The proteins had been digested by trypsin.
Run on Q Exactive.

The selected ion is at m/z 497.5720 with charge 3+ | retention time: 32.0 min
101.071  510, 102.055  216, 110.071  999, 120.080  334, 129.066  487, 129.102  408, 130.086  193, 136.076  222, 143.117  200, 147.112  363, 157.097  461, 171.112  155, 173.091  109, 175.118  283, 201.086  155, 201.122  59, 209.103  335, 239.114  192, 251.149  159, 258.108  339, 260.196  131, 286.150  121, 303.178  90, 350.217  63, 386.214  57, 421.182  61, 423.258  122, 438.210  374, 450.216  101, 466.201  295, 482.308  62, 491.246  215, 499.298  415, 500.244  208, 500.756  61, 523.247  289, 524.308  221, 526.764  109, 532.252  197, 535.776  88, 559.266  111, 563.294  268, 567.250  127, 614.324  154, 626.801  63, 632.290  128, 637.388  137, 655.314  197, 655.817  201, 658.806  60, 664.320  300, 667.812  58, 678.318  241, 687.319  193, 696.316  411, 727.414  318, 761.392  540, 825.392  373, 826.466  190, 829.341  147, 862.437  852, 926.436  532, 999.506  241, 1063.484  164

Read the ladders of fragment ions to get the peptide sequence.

Neutral precursor mass: 1489.694 Da, from m/z 497.5720 at charge 3+.

From the C-terminus, the y series, with water plus one proton (19.018) as its origin:
y1 175.118: +156.100 = R
y2 303.178: +128.060 = Q
y3 450.216: +147.038 = M(+15.99)
y4 563.294: +113.078 = L/I
y5 678.318: +115.024 = D
y6 825.392: +147.074 = F
y7 926.436: +101.044 = T
y8 1063.484: +137.048 = H
From the final y ion to the full peptide (MH+): 427.22 = an unassigned stretch

What the steps support is <gap 427.22>HTFDLM[Oxidation]QR; they leave the rest open. Any L could be I.

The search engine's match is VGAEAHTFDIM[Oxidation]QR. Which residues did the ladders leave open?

427.22 = VGAEA (calculated 427.207)
Peptide mass: 1489.698 Da (calculated).

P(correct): 99%
Ion assignments:
* 101.07 = immonium Q
* 102.06 = immonium E
* 110.07 = immonium H
* 120.08 = immonium F
* 129.10 = a2
* 157.10 = b2
* 175.12 = y1
* 258.11 = int(GAE)
* 286.15 = y2-NH3
* 303.18 = y2
* 386.21 = y3-CH4SO
* 450.22 = y3
* 499.30 = y4-CH4SO
* 523.25 = y8-H2O^2
* 532.25 = y8^2
* 559.27 = y9-NH3^2
* 563.29 = y4
* 614.32 = y5-CH4SO
* 632.29 = y10^2
* 658.81 = b12^2
* 664.32 = y12-CH4SO^2
* 667.81 = y11^2
* 678.32 = y5
* 687.32 = y12-H2O^2
* 696.32 = y12^2
* 761.39 = y6-CH4SO
* 825.39 = y6
* 862.44 = y7-CH4SO
* 926.44 = y7
* 1063.48 = y8